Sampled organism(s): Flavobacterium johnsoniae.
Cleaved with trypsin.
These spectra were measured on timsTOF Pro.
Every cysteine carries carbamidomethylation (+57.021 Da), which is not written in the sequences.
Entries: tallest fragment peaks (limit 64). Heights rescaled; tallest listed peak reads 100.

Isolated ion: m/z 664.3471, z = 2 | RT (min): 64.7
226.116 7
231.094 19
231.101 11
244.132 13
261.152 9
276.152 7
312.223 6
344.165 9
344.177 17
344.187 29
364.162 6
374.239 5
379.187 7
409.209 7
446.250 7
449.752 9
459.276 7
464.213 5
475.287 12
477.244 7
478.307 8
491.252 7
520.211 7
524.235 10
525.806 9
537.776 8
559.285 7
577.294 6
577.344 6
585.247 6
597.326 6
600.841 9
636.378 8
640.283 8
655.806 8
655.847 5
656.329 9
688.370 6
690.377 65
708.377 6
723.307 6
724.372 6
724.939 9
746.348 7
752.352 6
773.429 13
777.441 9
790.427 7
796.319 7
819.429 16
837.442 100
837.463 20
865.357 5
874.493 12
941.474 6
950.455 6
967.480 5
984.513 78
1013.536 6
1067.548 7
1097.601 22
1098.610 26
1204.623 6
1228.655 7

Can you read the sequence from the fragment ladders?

Precursor neutral mass is 1326.680 Da (m/z 664.3471, charge state 2+).

y series | from C-terminus | start H2O + H+ (19.018):
y2 261.152: +242.134 = possibly E + L/I, or K + N (order not shown)
y3 374.239: +113.087 = L/I
y4 475.287: +101.048 = T
y6 690.377: +215.090 = possibly N + T, or Q + S (order not shown)
y7 837.442: +147.065 = F
y8 984.513: +147.071 = F
y9 1097.601: +113.088 = L/I
Remaining mass between the last y ion and MH+: 230.09 = possibly E + T (order not shown)

b ions read from the N-terminal end; the starting point is a proton (1.007):
b2 231.094: +230.087 = possibly E + T (order not shown)
b3 344.187: +113.093 = L/I
b4 491.252: +147.065 = F
b6 752.352: +261.100 = possibly F + N (order not shown)
b 1067.548: +315.196 = a stretch of undetermined residues
Remainder from the last b ion to MH+ minus water: 242.13 = possibly E + L/I, or K + N (order not shown)

The complement of y 690.377 lies 114.03 from b 752.352: N
The complement of y 475.287 lies 101.06 from b 752.352: T

From these steps alone: <230.087>LFFNTTL<242.134>. L stands for leucine or isoleucine, which have the same mass.

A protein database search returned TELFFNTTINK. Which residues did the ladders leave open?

- TE: calculated 230.090, observed 230.087
- NK: calculated 242.138, observed 242.134
Calculated mass 1326.682 Da; observed 1326.680 Da.

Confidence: 0.99
Identified fragments:
* 231.094 = b_2
* 244.132 = y_2-NH3
* 261.152 = y_2
* 344.187 = b_3
* 374.239 = y_3
* 464.213 = int(FNTT)
* 475.287 = y_4
* 491.252 = b_4
* 655.847 = precursor-NH3++
* 690.377 = y_6
* 752.352 = b_6
* 819.429 = y_7-H2O
* 837.442 = y_7
* 967.480 = y_8-NH3
* 984.513 = y_8
* 1067.548 = b_9
* 1097.601 = y_9
* 1098.610 = y_9 M+1